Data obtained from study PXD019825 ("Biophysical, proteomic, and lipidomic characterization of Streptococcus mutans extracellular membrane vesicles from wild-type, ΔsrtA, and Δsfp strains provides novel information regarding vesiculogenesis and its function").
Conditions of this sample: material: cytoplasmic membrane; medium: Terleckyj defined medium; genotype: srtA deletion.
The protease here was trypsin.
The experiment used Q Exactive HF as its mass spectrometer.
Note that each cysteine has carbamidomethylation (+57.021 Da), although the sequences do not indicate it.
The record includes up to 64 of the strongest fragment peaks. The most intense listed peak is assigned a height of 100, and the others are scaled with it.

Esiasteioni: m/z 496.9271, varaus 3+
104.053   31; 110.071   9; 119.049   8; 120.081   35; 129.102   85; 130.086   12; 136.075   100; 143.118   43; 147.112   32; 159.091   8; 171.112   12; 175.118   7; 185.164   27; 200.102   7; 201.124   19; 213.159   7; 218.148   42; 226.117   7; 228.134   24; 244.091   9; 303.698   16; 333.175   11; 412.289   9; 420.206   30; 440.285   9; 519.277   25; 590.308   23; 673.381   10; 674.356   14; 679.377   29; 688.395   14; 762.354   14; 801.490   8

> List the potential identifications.
IVLNMGVGDAVSN(+0.98)AK (99%)

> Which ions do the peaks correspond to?
y1 147.112 | y2 218.148 | y3 333.175 | y4 420.206 | y5 519.277 | y6 590.308 | y8 762.354 | b2 213.159 | b4 440.285 | y1-18 129.102 | y1-17 130.086 | y2-17 201.124 | a2 185.164 | a4 412.289 | int(GDA) 244.091 | Imm-M 104.053

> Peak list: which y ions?
y1, y2, y3, y4, y5, y6 and y8.